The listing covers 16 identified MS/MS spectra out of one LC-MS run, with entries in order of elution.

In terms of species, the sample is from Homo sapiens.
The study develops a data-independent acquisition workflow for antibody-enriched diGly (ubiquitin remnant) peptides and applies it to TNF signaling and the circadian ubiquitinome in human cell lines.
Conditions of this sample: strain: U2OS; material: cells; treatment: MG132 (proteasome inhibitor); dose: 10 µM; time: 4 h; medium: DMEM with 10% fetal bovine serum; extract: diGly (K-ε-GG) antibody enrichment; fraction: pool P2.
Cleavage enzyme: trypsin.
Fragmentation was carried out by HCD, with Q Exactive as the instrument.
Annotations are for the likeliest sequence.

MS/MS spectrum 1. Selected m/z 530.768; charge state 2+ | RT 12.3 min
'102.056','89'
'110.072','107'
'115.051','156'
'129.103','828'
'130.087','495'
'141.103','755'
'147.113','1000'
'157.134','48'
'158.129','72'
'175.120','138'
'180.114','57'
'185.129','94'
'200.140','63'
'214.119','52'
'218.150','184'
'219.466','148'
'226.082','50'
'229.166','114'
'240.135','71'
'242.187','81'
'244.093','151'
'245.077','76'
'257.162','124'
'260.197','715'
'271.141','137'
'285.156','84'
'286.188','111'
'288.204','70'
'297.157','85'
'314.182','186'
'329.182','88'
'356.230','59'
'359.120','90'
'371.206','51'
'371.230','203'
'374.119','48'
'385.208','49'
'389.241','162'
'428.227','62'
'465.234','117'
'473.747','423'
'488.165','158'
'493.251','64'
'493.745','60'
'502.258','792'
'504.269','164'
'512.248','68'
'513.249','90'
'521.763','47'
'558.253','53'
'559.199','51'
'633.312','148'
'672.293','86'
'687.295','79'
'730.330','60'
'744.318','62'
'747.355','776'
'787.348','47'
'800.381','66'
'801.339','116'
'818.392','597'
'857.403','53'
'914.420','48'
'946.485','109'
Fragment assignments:
147.11 y(1) +K
260.20 y(2) +L
389.24 y(3) +E
504.27 y(4) +D
633.31 y(5) +E
747.36 y(6) +N
818.39 y(7) +A
314.18 b(2) +K[GG]A
428.23 b(3) +N
672.29 b(5) +ED
801.34 b(6) +E
914.42 b(7) +L
129.10 y(1)-H2O
130.09 y(1)-NH3
242.19 y(2)-H2O
371.23 y(3)-H2O
730.33 y(6)-NH3
800.38 y(7)-H2O
297.16 b(2)-NH3
286.19 a(2)
521.76 precursor-H2O 2+
226.08 internal-NE-H2O
244.09 internal-NE
245.08 internal-ED
359.12 internal-NED
374.12 internal-EDE
488.17 internal-NEDE
102.06 immonium E
What it could be:
1. K[GG]ANEDELK (99%)

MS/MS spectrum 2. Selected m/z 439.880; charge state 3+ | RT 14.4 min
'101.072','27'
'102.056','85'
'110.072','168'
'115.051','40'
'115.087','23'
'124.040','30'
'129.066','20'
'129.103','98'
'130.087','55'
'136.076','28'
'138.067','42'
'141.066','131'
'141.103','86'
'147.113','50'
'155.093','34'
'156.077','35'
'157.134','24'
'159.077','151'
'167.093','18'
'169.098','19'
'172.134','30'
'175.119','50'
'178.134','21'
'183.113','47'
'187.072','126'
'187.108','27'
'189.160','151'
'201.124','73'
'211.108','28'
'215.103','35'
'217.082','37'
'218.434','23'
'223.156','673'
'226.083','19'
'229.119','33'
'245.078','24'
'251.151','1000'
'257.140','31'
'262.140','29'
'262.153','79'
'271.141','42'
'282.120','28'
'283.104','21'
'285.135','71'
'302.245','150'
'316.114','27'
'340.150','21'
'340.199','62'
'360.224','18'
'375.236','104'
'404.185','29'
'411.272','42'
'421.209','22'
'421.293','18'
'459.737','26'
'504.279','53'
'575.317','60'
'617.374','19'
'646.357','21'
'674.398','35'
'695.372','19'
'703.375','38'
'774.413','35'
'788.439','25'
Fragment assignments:
147.11 y(1) +K
262.14 y(2) +D
504.28 y(3) +K[GG]
575.32 y(4) +A
646.36 y(5) +A
703.38 y(6) +G
774.41 y(7) +A
187.07 b(2) +GE
316.11 b(3) +E
129.10 y(1)-H2O
130.09 y(1)-NH3
159.08 a(2)
102.06 immonium E
What it could be:
1. GEEVEAGAAK[GG]DK (90%)

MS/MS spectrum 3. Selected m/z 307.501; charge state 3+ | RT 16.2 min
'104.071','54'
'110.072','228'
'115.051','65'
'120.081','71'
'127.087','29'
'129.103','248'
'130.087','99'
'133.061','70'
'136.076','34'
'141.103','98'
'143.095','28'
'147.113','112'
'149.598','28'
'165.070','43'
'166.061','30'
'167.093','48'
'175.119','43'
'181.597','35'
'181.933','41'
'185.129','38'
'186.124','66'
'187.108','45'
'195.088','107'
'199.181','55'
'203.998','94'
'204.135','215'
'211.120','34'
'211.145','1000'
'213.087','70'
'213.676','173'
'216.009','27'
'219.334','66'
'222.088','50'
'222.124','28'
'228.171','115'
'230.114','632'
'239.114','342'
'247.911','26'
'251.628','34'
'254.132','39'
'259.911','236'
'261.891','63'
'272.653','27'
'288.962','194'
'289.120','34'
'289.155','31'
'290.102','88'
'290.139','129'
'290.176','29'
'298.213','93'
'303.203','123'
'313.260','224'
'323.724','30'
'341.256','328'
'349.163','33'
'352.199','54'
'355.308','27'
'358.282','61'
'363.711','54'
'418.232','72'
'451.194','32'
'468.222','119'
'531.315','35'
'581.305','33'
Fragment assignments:
147.11 y(1) +K
204.14 y(2) +G
303.20 y(3) +V
418.23 y(4) +D
531.32 y(5) +L
129.10 y(1)-H2O
130.09 y(1)-NH3
186.12 y(2)-H2O
187.11 y(2)-NH3
What it could be:
1. M[Oxidation]K[GG]LDVGK (90%)

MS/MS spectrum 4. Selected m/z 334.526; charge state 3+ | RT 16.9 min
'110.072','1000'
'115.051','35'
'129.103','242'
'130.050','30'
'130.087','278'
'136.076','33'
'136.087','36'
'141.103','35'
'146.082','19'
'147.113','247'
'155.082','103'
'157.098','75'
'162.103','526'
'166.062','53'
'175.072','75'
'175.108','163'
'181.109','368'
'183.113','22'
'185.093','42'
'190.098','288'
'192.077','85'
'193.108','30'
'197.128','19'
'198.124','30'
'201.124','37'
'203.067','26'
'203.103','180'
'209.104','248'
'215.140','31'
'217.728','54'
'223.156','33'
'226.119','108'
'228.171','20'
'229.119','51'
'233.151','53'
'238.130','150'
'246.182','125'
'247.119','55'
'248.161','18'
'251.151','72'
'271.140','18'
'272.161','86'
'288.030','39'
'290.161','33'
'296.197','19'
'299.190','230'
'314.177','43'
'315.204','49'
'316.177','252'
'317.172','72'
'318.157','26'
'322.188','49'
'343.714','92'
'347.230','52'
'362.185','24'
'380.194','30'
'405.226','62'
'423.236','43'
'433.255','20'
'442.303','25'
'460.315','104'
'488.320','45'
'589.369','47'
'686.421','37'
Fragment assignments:
147.11 y(1) +K
246.18 y(2) +V
488.32 y(3) +K[GG]
589.37 y(4) +T
686.42 y(5) +P
343.71 y(5) 2+
229.12 b(2) +ID
129.10 y(1)-H2O
130.09 y(1)-NH3
228.17 y(2)-H2O
201.12 a(2)
What it could be:
1. IDSPTK[GG]VK (90%)

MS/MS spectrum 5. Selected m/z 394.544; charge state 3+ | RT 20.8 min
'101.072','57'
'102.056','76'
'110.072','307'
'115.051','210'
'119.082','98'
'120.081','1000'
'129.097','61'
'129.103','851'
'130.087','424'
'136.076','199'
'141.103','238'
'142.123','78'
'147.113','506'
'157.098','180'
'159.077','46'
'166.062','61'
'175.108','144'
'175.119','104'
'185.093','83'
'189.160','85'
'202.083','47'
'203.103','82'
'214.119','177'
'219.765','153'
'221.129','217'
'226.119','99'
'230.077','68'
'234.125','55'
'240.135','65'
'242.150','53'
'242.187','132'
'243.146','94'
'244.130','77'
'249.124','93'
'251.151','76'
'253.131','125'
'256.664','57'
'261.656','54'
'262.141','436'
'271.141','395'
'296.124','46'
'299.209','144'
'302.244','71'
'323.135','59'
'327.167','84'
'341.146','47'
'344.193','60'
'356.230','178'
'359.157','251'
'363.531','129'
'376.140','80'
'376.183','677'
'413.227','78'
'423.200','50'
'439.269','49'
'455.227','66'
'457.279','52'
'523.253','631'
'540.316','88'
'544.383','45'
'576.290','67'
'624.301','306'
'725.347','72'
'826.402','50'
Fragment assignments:
147.11 y(1) +K
262.14 y(2) +D
376.18 y(3) +N
523.25 y(4) +F
624.30 y(5) +T
725.35 y(6) +T
826.40 y(7) +T
356.23 b(2) +LK[GG]
457.28 b(3) +T
129.10 y(1)-H2O
130.09 y(1)-NH3
244.13 y(2)-H2O
359.16 y(3)-NH3
439.27 b(3)-H2O
540.32 b(4)-H2O
175.11 internal-TT-CO
185.09 internal-TT-H2O
202.08 internal-ND-CO
203.10 internal-TT
221.13 internal-TF-CO
230.08 internal-ND
249.12 internal-TF
344.19 internal-K[GG]T
120.08 immonium F
What it could be:
1. LK[GG]TTTFNDK (98%)

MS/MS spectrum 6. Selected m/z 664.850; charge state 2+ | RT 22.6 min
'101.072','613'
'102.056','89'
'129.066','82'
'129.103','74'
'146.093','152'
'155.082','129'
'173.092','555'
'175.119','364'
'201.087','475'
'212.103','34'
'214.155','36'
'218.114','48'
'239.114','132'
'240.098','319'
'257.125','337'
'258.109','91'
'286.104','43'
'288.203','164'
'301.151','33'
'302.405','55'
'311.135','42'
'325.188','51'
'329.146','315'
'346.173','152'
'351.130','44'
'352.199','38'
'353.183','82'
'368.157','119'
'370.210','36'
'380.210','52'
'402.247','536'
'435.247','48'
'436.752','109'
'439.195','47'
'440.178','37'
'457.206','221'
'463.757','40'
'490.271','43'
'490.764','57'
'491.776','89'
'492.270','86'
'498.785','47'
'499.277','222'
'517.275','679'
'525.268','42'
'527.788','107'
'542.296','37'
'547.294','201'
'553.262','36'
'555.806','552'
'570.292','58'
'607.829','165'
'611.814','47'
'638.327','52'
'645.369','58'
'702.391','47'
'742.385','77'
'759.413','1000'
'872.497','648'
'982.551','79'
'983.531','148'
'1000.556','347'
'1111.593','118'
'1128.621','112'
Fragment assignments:
175.12 y(1) +R
288.20 y(2) +L
402.25 y(3) +N
517.28 y(4) +D
759.41 y(5) +K[GG]
380.21 y(5) 2+
872.50 y(6) +I
436.75 y(6) 2+
1000.56 y(7) +Q
1128.62 y(8) +Q
201.09 b(2) +AE
329.15 b(3) +Q
457.21 b(4) +Q
570.29 b(5) +I
742.39 y(5)-NH3
982.55 y(7)-H2O
983.53 y(7)-NH3
491.78 y(7)-H2O 2+
492.27 y(7)-NH3 2+
1111.59 y(8)-NH3
555.81 y(8)-H2O 2+
311.14 b(3)-H2O
439.20 b(4)-H2O
440.18 b(4)-NH3
553.26 b(5)-NH3
173.09 a(2)
301.15 a(3)
542.30 a(5)
240.10 internal-EQ-H2O
257.13 internal-QQ
258.11 internal-EQ
370.21 internal-QQI
101.07 immonium Q
102.06 immonium E
What it could be:
1. AEQQIK[GG]DNLR (99%)

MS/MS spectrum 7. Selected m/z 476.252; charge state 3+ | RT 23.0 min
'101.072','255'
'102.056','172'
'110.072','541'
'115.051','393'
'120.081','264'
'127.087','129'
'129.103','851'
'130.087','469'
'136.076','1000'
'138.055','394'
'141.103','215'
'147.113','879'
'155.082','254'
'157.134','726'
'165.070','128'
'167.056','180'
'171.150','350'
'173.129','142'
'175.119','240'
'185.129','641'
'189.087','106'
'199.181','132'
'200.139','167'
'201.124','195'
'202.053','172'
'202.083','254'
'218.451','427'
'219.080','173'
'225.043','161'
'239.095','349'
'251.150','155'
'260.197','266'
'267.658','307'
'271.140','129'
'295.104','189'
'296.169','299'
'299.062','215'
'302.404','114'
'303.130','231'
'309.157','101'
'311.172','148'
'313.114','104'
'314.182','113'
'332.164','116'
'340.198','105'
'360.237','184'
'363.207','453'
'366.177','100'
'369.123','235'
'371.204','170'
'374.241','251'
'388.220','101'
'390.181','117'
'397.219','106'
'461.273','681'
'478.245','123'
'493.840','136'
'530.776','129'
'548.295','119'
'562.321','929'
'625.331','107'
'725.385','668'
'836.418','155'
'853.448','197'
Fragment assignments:
147.11 y(1) +K
260.20 y(2) +I
374.24 y(3) +N
461.27 y(4) +S
562.32 y(5) +T
725.39 y(6) +Y
853.45 y(7) +Q
548.30 y(8) 2+ +K[GG]
185.13 b(2) +IA
332.16 b(3) +M[Oxidation]
129.10 y(1)-H2O
130.09 y(1)-NH3
836.42 y(7)-NH3
157.13 a(2)
303.13 internal-TSN
101.07 immonium Q
136.08 immonium Y
What it could be:
1. IAM[Oxidation]K[GG]QYTSNIK (99%)

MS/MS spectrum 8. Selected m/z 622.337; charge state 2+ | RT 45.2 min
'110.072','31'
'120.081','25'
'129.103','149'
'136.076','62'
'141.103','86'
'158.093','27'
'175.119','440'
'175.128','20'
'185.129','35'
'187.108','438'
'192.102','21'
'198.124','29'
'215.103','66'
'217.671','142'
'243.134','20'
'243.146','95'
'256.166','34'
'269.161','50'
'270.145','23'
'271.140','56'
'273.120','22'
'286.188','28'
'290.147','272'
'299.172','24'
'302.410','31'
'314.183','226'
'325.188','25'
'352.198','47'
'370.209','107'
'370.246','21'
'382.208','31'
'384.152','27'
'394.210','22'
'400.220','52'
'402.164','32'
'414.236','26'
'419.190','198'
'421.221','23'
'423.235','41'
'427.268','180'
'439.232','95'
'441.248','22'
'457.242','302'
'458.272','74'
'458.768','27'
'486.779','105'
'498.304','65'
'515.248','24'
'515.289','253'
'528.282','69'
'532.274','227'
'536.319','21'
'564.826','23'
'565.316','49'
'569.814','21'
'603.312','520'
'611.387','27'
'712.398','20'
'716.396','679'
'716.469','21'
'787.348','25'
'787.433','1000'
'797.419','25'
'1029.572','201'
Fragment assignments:
175.12 y(1) +R
290.15 y(2) +D
419.19 y(3) +E
532.27 y(4) +I
603.31 y(5) +A
716.40 y(6) +L
787.43 y(7) +A
1029.57 y(8) +K[GG]
515.29 y(8) 2+
564.83 y(9) 2+ +V
215.10 b(2) +DV
457.24 b(3) +K[GG]
528.28 b(4) +A
712.40 b(6) +LA
158.09 y(1)-NH3
273.12 y(2)-NH3
402.16 y(3)-NH3
515.25 y(4)-NH3
439.23 b(3)-H2O
187.11 a(2)
185.13 internal-AL
243.13 internal-IE
256.17 internal-ALA
286.19 internal-K[GG]A-CO
314.18 internal-K[GG]A
427.27 internal-K[GG]AL
498.30 internal-K[GG]ALA
What it could be:
1. DVK[GG]ALAIEDR (99%)

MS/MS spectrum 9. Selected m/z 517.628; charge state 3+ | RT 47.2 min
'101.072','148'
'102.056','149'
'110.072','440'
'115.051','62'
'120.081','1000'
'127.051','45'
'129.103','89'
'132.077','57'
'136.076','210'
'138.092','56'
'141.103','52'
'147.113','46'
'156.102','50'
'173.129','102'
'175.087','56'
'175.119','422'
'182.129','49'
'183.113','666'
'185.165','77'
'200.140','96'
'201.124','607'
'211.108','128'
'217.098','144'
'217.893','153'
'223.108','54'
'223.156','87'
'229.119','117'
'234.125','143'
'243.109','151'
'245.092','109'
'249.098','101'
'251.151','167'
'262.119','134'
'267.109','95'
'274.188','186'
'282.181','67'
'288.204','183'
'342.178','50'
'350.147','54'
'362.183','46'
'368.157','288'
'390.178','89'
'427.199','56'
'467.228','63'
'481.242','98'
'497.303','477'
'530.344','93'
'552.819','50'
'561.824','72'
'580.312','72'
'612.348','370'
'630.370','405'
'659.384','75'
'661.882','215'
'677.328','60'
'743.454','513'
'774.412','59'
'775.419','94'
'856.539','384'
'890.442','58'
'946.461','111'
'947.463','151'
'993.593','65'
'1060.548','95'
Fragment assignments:
175.12 y(1) +R
274.19 y(2) +V
630.37 y(4) +NK[GG]
743.45 y(5) +I
856.54 y(6) +L
993.59 y(7) +H
497.30 y(7) 2+
561.82 y(8) 2+ +E
612.35 y(9) 2+ +T
661.88 y(10) 2+ +V
229.12 b(2) +EV
552.82 y(8)-H2O 2+
211.11 b(2)-H2O
677.33 b(6)-H2O
102.06 a(1)
201.12 a(2)
223.16 internal-HL-CO
249.10 internal-EH-H2O
251.15 internal-HL
267.11 internal-EH
350.15 internal-TEH-H2O
368.16 internal-TEH
467.23 internal-VTEH
481.24 internal-TEHL
110.07 immonium H
What it could be:
1. EVVTEHLINK[GG]VR (99%)

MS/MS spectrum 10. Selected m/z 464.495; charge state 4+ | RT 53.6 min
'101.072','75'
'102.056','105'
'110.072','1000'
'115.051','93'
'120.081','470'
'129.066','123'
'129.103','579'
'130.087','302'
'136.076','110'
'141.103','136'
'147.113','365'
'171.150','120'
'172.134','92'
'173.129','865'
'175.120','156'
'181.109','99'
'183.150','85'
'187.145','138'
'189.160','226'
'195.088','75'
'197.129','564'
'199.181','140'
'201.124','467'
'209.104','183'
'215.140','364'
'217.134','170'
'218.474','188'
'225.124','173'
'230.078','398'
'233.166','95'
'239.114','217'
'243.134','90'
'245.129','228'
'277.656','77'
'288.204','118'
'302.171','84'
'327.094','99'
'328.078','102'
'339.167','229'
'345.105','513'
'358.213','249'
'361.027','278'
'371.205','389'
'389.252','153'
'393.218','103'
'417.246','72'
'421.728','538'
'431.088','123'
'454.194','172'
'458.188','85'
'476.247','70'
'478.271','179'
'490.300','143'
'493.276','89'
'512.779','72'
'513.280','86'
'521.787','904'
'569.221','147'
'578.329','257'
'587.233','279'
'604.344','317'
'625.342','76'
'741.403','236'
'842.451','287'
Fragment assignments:
147.11 y(1) +K
389.25 y(2) +K[GG]
490.30 y(3) +T
604.34 y(4) +N
741.40 y(5) +H
371.21 y(5) 2+
842.45 y(6) +T
421.73 y(6) 2+
478.27 y(7) 2+ +I
521.79 y(8) 2+ +S
578.33 y(9) 2+ +I
243.13 b(2) +EI
587.23 b(5) +NDD
129.10 y(1)-H2O
130.09 y(1)-NH3
512.78 y(8)-H2O 2+
225.12 b(2)-H2O
339.17 b(3)-H2O
454.19 b(4)-H2O
569.22 b(5)-H2O
102.06 a(1)
215.14 a(2)
173.13 internal-IS-CO
201.12 internal-IS
230.08 internal-ND
239.11 internal-TH
302.17 internal-SIT
345.11 internal-NDD
458.19 internal-INDD
110.07 immonium H
513.28 y(8)-H2O 2+ isotope
What it could be:
1. EINDDIISITHNTK[GG]K (99%)

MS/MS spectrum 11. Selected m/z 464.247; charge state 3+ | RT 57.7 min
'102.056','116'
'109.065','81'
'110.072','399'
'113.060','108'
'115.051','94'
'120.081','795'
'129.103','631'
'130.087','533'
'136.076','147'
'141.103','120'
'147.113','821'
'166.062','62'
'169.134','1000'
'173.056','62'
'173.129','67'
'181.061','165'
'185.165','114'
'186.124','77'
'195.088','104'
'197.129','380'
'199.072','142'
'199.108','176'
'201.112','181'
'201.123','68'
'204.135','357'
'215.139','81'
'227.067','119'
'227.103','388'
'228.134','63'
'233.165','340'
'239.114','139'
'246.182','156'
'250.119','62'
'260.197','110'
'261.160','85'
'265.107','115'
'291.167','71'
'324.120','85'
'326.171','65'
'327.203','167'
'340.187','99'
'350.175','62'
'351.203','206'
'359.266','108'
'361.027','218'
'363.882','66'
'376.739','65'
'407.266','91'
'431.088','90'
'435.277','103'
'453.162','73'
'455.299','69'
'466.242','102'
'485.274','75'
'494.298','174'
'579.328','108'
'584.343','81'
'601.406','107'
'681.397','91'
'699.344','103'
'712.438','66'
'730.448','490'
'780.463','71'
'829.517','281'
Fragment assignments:
147.11 y(1) +K
260.20 y(2) +I
407.27 y(3) +F
204.14 y(3) 2+
494.30 y(4) +S
129.10 y(1)-H2O
130.09 y(1)-NH3
227.07 b(2)-H2O
324.12 b(3)-H2O
453.16 b(4)-H2O
102.06 a(1)
340.19 internal-PEL
120.08 immonium F
What it could be:
1. EDPELAK[GG]SFIK (90%)

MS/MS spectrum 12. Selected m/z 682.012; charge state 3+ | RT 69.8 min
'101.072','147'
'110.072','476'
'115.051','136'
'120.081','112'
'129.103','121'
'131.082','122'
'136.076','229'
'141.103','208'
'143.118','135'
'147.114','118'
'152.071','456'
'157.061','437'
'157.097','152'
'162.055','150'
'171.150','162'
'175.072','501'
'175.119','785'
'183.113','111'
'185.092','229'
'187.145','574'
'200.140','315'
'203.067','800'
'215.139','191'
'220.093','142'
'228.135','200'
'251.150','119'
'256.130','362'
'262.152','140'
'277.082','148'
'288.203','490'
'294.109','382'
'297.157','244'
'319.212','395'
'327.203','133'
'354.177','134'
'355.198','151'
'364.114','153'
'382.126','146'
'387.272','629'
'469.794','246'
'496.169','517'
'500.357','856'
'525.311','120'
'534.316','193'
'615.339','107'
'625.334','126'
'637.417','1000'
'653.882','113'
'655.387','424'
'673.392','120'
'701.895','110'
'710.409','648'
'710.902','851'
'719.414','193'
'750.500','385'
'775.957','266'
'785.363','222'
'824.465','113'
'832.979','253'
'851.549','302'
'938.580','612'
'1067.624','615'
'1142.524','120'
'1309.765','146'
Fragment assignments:
175.12 y(1) +R
262.15 y(2) +S
625.33 y(5) +SYI
785.36 y(6) +C[Carbamidomethyl]
1142.52 y(8) +DK[GG]
185.09 b(2) +SP
256.13 b(3) +A
355.20 b(4) +V
157.10 a(2)
228.14 a(3)
327.20 a(4)
136.08 immonium Y
What it could be:
1. SPAVITGLYDK[GG]C[Carbamidomethyl]SYISR (90%)

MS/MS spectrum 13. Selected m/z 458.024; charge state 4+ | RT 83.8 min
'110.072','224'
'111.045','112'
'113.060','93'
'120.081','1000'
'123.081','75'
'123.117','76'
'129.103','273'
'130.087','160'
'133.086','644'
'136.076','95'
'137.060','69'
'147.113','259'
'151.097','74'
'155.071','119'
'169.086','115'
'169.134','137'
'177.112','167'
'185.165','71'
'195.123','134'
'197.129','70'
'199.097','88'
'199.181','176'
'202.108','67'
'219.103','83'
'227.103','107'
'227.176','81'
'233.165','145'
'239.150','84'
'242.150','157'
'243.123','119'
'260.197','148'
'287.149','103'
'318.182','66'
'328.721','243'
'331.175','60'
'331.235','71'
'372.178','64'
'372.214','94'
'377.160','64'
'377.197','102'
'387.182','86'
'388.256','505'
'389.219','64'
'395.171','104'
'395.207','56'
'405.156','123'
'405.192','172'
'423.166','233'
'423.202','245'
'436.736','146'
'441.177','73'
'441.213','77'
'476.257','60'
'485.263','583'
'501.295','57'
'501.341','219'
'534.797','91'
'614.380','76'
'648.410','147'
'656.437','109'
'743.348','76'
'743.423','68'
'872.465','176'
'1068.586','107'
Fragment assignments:
147.11 y(1) +K
260.20 y(2) +L
331.24 y(3) +A
388.26 y(4) +G
501.34 y(5) +I
648.41 y(6) +F
227.18 b(2) +IL
501.30 b(4) +HH
614.38 b(5) +L
743.42 b(6) +E
372.21 b(6) 2+
872.47 b(7) +E
436.74 b(7) 2+
485.26 b(8) 2+ +P
1068.59 b(9) +V
534.80 b(9) 2+
129.10 y(1)-H2O
130.09 y(1)-NH3
476.26 b(8)-H2O 2+
199.18 a(2)
169.13 internal-PV-CO
197.13 internal-PV
227.10 internal-EP
242.15 internal-IGA
318.18 internal-FIG
372.18 internal-LEE
389.22 internal-FIGA
110.07 immonium H
120.08 immonium F
What it could be:
1. ILHHLEEPVIFIGALK (99%)

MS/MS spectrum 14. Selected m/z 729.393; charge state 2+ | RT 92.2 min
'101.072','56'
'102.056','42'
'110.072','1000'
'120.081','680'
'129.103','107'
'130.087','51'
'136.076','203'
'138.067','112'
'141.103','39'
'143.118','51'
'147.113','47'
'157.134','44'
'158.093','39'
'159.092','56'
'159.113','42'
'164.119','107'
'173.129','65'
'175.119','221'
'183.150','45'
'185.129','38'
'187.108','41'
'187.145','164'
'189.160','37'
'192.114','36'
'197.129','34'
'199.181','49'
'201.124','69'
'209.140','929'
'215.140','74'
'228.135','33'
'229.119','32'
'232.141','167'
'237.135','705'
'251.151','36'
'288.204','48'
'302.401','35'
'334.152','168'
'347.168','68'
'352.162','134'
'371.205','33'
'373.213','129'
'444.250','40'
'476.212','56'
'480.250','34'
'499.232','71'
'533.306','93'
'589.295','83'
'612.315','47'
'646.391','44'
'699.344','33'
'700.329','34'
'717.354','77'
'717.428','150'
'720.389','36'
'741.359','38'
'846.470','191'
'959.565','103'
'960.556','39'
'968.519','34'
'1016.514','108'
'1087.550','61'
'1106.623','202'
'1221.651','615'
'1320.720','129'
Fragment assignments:
175.12 y(1) +R
288.20 y(2) +L
533.31 y(5) +SSA
646.39 y(6) +I
717.43 y(7) +A
846.47 y(8) +E
1106.62 y(10) +FL
1221.65 y(11) +D
1320.72 y(12) +V
237.14 b(2) +HV
352.16 b(3) +D
499.23 b(4) +F
612.32 b(5) +L
741.36 b(6) +E
158.09 y(1)-NH3
334.15 b(3)-H2O
209.14 a(2)
720.39 precursor-H2O 2+
157.13 internal-AI-CO
173.13 internal-IS-CO
185.13 internal-AI
201.12 internal-IS
102.06 immonium E
110.07 immonium H
120.08 immonium F
What it could be:
1. HVDFLEAISSALR (99%)

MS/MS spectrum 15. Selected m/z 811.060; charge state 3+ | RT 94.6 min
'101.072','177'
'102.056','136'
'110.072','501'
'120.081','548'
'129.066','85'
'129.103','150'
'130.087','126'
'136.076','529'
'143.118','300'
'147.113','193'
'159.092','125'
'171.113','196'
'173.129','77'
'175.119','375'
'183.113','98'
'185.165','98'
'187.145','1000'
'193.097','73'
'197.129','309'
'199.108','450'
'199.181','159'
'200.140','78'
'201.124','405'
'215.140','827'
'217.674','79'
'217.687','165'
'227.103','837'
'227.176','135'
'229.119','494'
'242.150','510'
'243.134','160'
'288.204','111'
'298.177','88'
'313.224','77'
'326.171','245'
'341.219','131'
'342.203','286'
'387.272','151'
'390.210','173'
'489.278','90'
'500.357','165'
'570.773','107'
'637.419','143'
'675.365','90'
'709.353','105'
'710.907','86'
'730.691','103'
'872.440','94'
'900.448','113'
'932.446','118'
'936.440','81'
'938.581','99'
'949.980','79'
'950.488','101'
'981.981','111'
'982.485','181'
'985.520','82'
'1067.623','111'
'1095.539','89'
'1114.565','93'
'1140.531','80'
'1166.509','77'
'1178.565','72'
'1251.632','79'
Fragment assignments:
175.12 y(1) +R
390.21 y(3) +SQ
489.28 y(4) +V
675.37 y(5) +W
936.44 y(7) +NM[Oxidation]
1178.57 y(9) +EI
932.45 y(15) 2+
981.98 y(16) 2+ +V
243.13 b(2) +EL
872.44 y(7)-CH4SO
985.52 y(8)-CH4SO
1114.57 y(9)-CH4SO
1251.63 y(10)-CH4SO
900.45 y(15)-CH4SO 2+
949.98 y(16)-CH4SO 2+
102.06 a(1)
215.14 a(2)
326.17 internal-PEV
101.07 immonium Q
110.07 immonium H
120.08 immonium F
159.09 immonium W
950.49 y(16)-CH4SO 2+ isotope
982.49 y(16) 2+ isotope
What it could be:
1. ELPEVTNSVFHEINM[Oxidation]WVSQR (90%)

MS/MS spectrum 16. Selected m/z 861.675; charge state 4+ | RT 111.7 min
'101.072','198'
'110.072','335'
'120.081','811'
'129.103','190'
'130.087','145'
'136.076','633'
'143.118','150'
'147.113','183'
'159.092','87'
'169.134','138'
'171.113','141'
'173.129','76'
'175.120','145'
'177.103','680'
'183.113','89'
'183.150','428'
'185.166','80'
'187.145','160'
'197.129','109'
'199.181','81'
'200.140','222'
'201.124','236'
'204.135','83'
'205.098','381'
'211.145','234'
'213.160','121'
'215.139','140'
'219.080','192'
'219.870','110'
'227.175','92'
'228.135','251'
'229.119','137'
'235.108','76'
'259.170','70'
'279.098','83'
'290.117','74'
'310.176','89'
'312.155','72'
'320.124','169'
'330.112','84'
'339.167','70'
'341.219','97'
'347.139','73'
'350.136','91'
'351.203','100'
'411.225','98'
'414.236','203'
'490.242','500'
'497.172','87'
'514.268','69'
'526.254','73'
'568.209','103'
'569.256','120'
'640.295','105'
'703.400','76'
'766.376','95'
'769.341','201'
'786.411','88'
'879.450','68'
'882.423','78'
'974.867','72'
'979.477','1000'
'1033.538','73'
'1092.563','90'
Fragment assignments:
147.11 y(1) +K
310.18 y(2) +Y
411.23 y(3) +T
526.25 y(4) +D
640.30 y(5) +N
769.34 y(6) +E
882.42 y(7) +I
979.48 y(8) +P
490.24 y(8) 2+
1092.56 y(9) +L
205.10 b(2) +GF
320.12 b(3) +D
129.10 y(1)-H2O
130.09 y(1)-NH3
177.10 a(2)
169.13 internal-PV-CO
173.13 internal-TV-CO
183.11 internal-TV-H2O
183.15 internal-LP-CO
185.17 internal-VL-CO
187.15 internal-LT-CO
197.13 internal-PV
199.18 internal-LL-CO
201.12 internal-TV
211.15 internal-LP
213.16 internal-VL
215.14 internal-LT
219.08 internal-AM[Oxidation]
227.18 internal-LL
229.12 internal-DL
235.11 internal-AY
279.10 internal-YD
290.12 internal-AM[Oxidation]A
312.16 internal-DPV
347.14 internal-QAM[Oxidation]
350.14 internal-AYD
497.17 internal-M[Oxidation]AYD
569.26 internal-PIEND
101.07 immonium Q
110.07 immonium H
120.08 immonium F
136.08 immonium Y
What it could be:
1. GFDPVSTVLHELTFQAM[Oxidation]AYDLLPIENDTYK (90%)